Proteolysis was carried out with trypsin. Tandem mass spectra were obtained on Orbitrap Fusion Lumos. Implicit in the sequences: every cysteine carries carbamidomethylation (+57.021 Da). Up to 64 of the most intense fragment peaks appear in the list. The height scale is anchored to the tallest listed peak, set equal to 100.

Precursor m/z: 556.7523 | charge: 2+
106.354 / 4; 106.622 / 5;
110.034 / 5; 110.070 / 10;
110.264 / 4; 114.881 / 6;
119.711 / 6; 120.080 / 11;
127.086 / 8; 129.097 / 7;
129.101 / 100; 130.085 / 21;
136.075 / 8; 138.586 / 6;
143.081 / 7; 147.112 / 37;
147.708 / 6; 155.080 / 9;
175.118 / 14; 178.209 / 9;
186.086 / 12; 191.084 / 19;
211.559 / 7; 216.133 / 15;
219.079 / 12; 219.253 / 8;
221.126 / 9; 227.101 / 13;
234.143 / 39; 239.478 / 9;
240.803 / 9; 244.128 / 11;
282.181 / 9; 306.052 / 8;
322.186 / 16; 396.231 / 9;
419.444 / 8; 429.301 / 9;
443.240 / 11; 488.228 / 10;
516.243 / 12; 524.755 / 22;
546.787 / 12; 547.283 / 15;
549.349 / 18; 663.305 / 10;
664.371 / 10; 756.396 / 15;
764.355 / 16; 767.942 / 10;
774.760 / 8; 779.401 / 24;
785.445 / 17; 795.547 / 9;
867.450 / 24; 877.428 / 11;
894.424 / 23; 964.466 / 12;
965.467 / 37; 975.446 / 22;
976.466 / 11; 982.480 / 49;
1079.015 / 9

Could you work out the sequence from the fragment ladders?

For precursor m/z 556.7523 and charge 2+: neutral mass 1111.490 Da.

y ions read from the C-terminal end; the starting point is water plus a proton (19.018):
y1 175.118: +156.100 = R
y2 322.186: +147.068 = F
y4 549.349: +227.163 = a gap (could be K + V, in either order)
y5 664.371: +115.022 = D
y6 779.401: +115.030 = D
y7 894.424: +115.023 = D
y8 965.467: +71.043 = A
Mass difference, last y ion to MH+: 147.03 = M(+15.99)

So far the sequence reads M[+15.9949]ADDD[227.163 Da]FR, with masses in place of the unread parts.

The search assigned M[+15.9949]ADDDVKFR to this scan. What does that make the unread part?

227.163 Da is VK, whose residues add up to 227.163.
The peptide's calculated mass is 1111.497 Da.

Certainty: 99%
Fragment annotation: 965.467 is y8, 779.401 is y6, 894.424 is y7, 524.755 is precursor-CH4SO++, 191.084 is a2, 549.349 is y4, 322.186 is y2, 175.118 is y1, 219.079 is b2, 120.080 is Imm-F, 664.371 is y5, 155.080 is b2-CH4SO
Likely also present: KDGTFNTLSK [z=2] - 147.112 is y1, 234.143 is y2, 244.128 is b2, 663.305 is b6, 764.355 is b7, 867.450 is y8, 964.466 is b9, 982.480 is y9